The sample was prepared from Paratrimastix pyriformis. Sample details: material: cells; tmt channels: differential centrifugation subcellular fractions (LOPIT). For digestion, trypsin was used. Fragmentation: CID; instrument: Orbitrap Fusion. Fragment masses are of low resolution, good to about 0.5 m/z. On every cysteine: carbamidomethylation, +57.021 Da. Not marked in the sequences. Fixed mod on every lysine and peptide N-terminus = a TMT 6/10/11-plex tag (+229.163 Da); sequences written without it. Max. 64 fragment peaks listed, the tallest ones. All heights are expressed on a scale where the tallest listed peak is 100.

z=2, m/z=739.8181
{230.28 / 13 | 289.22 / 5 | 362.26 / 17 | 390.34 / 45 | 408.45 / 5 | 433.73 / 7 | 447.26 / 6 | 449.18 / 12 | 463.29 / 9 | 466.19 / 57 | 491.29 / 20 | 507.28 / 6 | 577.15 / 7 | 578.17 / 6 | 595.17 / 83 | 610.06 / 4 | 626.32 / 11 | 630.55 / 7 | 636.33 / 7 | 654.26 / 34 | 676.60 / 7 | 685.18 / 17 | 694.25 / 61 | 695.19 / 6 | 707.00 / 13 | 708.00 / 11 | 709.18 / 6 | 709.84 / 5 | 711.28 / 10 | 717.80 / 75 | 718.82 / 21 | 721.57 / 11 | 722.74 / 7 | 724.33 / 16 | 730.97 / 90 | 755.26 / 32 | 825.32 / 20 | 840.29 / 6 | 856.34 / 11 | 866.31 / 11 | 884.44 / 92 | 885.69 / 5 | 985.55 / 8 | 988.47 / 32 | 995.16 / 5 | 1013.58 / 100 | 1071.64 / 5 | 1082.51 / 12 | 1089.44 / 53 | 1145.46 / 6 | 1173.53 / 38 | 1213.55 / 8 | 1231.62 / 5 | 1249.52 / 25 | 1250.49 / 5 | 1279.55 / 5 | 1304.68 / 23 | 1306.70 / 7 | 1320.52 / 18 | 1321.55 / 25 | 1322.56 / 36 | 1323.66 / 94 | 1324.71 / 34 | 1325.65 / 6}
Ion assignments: 466.19 = y_3 +CMR | 595.17 = y_4 +E | 724.33 = y_5 +E | 825.32 = y_6 +T | 988.47 = y_7 +Y | 1089.44 = y_8 +T | 390.34 = b_1 +C | 491.29 = b_2 +T | 654.26 = b_3 +Y | 755.26 = b_4 +T | 884.44 = b_5 +E | 1013.58 = b_6 +E | 1173.53 = b_7 +C | 1304.68 = b_8 +M | 449.18 = y_3-NH3 | 636.33 = b_3-H2O | 362.26 = a_1 | 463.29 = a_2 | 626.32 = a_3 | 1145.46 = a_7 | 730.97 = precursor-H2O²⁺
Peptide: CTYTEECMR
ID confidence: 0.99
Elemental formula: C56[13C]4H96N15[15N]O21S3; Error: +0.9 ppm; Order taken from the database: none